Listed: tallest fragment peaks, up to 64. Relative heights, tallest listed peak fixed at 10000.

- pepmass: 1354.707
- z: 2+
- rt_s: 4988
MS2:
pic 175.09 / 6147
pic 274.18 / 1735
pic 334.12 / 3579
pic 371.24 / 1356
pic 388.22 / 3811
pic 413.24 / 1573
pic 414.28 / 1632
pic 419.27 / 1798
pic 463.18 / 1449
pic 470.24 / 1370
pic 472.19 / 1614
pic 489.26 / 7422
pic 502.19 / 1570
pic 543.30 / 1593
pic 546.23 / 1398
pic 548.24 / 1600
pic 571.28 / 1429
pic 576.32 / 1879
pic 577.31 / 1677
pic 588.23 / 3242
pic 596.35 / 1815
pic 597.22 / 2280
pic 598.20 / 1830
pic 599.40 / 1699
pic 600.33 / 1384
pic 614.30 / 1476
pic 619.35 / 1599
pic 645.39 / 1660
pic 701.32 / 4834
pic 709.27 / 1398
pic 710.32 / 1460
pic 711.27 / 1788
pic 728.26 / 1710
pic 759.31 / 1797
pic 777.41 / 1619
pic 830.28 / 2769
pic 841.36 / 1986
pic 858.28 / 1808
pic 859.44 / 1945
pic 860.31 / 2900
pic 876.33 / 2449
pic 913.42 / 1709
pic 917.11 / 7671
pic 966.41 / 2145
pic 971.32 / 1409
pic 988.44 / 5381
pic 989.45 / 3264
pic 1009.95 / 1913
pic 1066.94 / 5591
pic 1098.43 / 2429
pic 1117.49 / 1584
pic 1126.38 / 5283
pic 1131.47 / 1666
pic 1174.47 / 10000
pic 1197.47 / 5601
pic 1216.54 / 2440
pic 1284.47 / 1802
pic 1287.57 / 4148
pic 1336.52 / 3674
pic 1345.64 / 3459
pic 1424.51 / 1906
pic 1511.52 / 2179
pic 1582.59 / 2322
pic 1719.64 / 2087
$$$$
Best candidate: LYGLENSVLHASHLGEASELVTNVR (99%)
Calculated monoisotopic mass: 2707.3929 Da
Share of listed intensity explained: 75%
Bonds covered: 22 of 24
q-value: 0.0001
Source protein: Uncharacterized protein (SPN3US_0129, G5DEM2)
Species: Salmonella phage
Neutral mass: 2707.399 Da
Annotated peaks: y1 175.09, y2 274.18, b3 334.12, y3 388.22, a4 419.27, y4-NH3 472.19, y4 489.26, a5 548.24, y5-NH3 571.28, b5 576.32, y5 588.23, y6 701.32, b13 2+ 711.27, b7-H2O 759.31, b7 777.41, y7 830.28, b8-H2O 858.28, b8-NH3 859.44, y16 2+ 860.31, b8 876.33, y17 2+ or y8 917.11, y18 2+ 966.41, b9-H2O or y9-NH3 971.32, y9 988.44, y19 2+ 1009.95, y20 2+ 1066.94, a10 1098.43, y10 1117.49, b10 1126.38, y21 2+ 1131.47, y11 1174.47, b11 1197.47, y23 2+ 1216.54, b12 1284.47, y12 1287.57, p-H2O 2+ 1345.64, y13 1424.51, y14 1511.52, y15 1582.59, y16 1719.64

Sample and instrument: The sample material stems from Salmonella phage SPN3US. Sample details: material: cells; medium: M9CA medium with glucose. Digested with trypsin. The mass spectrometer used for acquisition was Orbitrap Fusion Lumos. Fragment m/z values are accurate only to about 0.5.